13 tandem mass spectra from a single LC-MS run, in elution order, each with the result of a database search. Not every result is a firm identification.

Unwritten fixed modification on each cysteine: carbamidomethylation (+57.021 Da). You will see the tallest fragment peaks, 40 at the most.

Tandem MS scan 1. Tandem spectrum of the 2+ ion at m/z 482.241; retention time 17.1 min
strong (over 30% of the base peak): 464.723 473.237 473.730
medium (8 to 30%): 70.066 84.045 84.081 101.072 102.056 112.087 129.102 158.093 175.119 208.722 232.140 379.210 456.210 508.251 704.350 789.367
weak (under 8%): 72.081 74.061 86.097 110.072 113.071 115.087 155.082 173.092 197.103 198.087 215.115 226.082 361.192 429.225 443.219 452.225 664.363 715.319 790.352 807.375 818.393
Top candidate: QNGREFGR (0.98)
Order not fixed by the main ion series: Q1-N2, G3-R4
Assigned peaks:
mz,ion
473.730,prec-NH3(2+)
473.237,prec-H2O(2+)
175.119,y1
379.210,y3
84.045,imm. E-H2O
101.072,a1
704.350,y6-NH3
508.251,y4
112.087,imm. R-NH3
232.140,y2
158.093,y1-NH3
789.367,b7
102.056,imm. E
226.082,b2-NH3
361.192,y6(2+)
215.115,a2
715.319,b6-NH3
818.393,y7-NH3

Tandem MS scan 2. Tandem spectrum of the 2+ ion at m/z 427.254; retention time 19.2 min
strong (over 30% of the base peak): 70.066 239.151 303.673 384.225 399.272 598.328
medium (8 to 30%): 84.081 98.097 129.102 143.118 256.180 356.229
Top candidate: unassigned

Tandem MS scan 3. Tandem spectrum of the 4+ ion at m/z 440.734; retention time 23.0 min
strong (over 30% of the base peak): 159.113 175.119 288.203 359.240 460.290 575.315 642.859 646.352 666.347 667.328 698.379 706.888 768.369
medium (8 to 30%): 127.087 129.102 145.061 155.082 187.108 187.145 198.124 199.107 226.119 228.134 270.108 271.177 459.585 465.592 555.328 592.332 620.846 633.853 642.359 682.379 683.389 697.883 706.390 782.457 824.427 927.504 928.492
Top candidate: unknown

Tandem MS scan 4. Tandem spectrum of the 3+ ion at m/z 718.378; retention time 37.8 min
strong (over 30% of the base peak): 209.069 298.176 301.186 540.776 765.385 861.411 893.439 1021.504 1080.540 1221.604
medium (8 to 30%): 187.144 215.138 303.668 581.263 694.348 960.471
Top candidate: YRGLLAQDYISKDQAQQR (0.45)
Assigned peaks:
mz,ion
540.776,b9(2+)
1080.540,b9
960.471,y8

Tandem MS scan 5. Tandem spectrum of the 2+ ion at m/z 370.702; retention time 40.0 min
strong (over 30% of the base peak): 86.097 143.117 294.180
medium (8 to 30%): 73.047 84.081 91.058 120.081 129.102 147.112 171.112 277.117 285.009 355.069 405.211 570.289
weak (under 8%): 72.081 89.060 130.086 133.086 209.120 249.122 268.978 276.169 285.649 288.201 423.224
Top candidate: no reliable match

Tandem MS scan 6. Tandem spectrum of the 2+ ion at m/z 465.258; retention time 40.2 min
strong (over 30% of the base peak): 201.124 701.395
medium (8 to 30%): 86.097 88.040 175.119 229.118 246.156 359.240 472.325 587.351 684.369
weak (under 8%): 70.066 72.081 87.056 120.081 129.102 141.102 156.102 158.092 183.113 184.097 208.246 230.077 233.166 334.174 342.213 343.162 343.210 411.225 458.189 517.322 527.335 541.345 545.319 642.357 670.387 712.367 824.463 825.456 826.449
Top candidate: DLNDLLAR (0.90)
Order not fixed by the main ion series: D1-L2
Assigned peaks:
mz,ion
201.124,a2
701.395,y6
86.097,imm. L/I
472.325,y4
587.351,y5
359.240,y3
175.119,y1
229.118,b2
88.040,a1
246.156,y2
343.162,b3
87.056,imm. N
230.077,int. ND
342.213,y3-NH3
458.189,b4
158.092,y1-NH3

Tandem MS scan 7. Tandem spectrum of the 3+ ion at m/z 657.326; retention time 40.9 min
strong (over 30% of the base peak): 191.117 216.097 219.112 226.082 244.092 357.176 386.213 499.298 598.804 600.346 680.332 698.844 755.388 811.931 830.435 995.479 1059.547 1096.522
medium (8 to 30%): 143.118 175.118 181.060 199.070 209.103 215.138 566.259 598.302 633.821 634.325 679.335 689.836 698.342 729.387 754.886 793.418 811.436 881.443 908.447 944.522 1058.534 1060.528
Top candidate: no confident match
Part of the spectrum fits: FATSDLNDLYR (2+), giving y1 175.118, b2 219.112, y5 680.332, y6 793.418, y7 908.447, y8 995.479, y9 1096.522

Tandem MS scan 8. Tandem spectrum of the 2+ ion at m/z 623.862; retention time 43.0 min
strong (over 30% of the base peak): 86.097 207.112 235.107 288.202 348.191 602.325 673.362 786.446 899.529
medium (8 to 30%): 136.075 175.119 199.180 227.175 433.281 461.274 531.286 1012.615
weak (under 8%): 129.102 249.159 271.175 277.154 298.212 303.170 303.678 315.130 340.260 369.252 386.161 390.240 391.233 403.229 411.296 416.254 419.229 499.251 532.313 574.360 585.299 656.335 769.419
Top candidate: no confident match

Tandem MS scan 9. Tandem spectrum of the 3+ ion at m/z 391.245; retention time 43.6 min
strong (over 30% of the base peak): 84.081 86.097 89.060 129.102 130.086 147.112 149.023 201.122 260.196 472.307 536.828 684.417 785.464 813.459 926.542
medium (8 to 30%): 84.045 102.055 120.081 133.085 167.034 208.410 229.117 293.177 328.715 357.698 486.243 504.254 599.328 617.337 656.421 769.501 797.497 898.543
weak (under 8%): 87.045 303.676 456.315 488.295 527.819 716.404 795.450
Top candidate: VEAFRLPVLK (0.95)
Order not fixed by the main ion series: A3-L6
Assigned peaks:
mz,ion
147.112,y1
86.097,imm. L/I
813.459,b7
129.102,y1-H2O
201.122,a2
472.307,y8(2+)
84.081,imm. K-NH3
130.086,y1-NH3
536.828,y9(2+)
260.196,y2
785.464,a7
229.117,b2
102.055,imm. E
120.081,imm. F
84.045,imm. E-H2O
504.254,int. EAFR
527.819,y9-H2O(2+)
456.315,y4
795.450,b7-H2O
716.404,b6
488.295,int. AFRL

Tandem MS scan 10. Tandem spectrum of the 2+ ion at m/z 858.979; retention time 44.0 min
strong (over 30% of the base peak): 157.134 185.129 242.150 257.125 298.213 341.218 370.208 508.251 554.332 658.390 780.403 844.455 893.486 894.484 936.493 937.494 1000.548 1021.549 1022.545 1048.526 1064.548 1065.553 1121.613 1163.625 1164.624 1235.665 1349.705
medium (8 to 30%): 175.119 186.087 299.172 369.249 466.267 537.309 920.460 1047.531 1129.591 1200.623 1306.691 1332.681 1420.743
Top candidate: AVALYAQGVADAILEGR (0.60); else LQQLFEQLTRRER (0.15)
More than one sequence is compatible with the scan.
Assigned peaks (best match):
mz,ion
658.390,y6
242.150,b3
1000.548,y10
844.455,y8
175.119,y1

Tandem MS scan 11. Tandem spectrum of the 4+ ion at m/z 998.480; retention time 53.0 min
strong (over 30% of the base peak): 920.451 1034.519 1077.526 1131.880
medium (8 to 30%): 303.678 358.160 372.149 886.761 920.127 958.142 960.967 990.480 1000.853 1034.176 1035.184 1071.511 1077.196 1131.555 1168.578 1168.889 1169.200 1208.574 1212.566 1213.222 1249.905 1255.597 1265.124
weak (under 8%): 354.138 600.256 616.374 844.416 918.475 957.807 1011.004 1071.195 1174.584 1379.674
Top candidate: no peptide assigned

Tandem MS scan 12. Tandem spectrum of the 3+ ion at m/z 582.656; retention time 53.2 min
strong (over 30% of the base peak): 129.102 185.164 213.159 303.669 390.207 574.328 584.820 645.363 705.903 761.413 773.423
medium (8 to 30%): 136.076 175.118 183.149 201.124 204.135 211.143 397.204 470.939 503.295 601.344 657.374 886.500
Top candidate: unknown

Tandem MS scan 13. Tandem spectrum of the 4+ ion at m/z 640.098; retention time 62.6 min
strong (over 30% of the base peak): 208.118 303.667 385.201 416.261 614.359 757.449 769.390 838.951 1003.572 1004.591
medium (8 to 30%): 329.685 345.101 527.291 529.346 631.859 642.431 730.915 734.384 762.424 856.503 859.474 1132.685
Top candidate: no confident match

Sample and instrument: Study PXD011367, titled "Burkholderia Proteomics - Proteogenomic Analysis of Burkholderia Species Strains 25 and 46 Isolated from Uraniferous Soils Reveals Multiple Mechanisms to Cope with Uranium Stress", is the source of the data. The sample was taken from Burkholderia sp. H5.7(2011). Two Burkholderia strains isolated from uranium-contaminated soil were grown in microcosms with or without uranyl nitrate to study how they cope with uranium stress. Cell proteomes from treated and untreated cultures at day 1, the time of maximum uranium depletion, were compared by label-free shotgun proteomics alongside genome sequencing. Conditions of this sample: strain: SRS-46; genome: SAMN08567954; material: cells; treatment: untreated (no uranium); dose: 0 µM uranium; time: 1 day; medium: 4 M medium with 0.04% yeast extract. The digesting enzyme was trypsin. The instrument in this experiment was Q Exactive.